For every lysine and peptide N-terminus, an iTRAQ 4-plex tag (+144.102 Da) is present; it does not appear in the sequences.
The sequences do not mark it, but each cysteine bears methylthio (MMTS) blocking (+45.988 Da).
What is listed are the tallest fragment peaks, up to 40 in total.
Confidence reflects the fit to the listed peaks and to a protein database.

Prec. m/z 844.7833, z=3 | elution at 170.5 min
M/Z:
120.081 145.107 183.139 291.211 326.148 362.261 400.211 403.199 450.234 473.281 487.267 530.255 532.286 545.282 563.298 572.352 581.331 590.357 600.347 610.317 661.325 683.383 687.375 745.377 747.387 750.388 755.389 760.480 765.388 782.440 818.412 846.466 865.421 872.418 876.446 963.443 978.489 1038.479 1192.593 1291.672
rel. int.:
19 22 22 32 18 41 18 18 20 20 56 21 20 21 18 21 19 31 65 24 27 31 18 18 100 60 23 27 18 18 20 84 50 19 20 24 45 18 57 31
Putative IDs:
* VQDIM[Oxidation]VPLGQVDVLDFAEVER, fairly high
Modified residues: oxidation on M5; Calculated monoisotopic mass: 2531.3063 Da; Precursor error: +8.6 ppm; Cleavages seen: 10 of 20; Protein match: CBS domain-containing protein (DN052_15490, A0A2W1KKT3); Position in protein: 110-130; Species: Acidithiobacillus ferrooxidans; Stretches of unproven order: V1-D3, P7-Q10, D12-V13, F16-A17, E18-R21
Assignments: 120.081: Imm-F, 487.267: b3+, 532.286: y4+, 600.347: b4+, 747.387: b5+, 750.388: y6+, 846.466: b6+, 865.421: y7+, 978.489: y8+, 1192.593: y10+, 1291.672: y11+

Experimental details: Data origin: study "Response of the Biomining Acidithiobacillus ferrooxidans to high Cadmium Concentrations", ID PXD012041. Biological source: Acidithiobacillus ferrooxidans ATCC 53993. Sample conditions: strain: ATCC 53993; material: cells; itraq mix: control (114), adapted to 100 mM CdSO4 (115), 60 min shock in 75 mM CdSO4 (116). Protein cleavage by trypsin. The instrument used was TripleTOF 5600.